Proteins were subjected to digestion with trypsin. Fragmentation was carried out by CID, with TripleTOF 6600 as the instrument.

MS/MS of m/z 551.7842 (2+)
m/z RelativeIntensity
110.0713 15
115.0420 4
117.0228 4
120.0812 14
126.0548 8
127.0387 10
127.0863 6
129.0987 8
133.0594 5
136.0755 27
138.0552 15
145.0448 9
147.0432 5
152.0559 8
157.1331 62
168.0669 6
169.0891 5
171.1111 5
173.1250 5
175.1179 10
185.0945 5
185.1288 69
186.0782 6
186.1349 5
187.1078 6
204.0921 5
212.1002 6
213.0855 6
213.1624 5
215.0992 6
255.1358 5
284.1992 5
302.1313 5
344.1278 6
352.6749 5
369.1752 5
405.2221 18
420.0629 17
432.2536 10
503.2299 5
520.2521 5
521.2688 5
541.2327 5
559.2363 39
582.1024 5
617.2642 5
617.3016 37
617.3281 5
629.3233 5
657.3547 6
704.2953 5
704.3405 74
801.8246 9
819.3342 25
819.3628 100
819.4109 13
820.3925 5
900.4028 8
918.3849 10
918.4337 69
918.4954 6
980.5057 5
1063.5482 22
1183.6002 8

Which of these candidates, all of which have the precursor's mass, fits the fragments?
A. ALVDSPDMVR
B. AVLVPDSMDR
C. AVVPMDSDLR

A, i.e. ALVDSPDMVR. For the b and y ions, the match counts are 10 for A, 4 for B and 2 for C.

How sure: 0.99
Labelled peaks:
175.1179 y1
405.2221 y3
520.2521 y4
617.3016 y5
704.3405 y6
352.6749 y6(2+)
819.3628 y7
918.4337 y8
185.1288 b2
284.1992 b3
503.2299 y4-17
157.1331 a2
213.0855 internal PD
302.1313 internal VDS
344.1278 internal PDM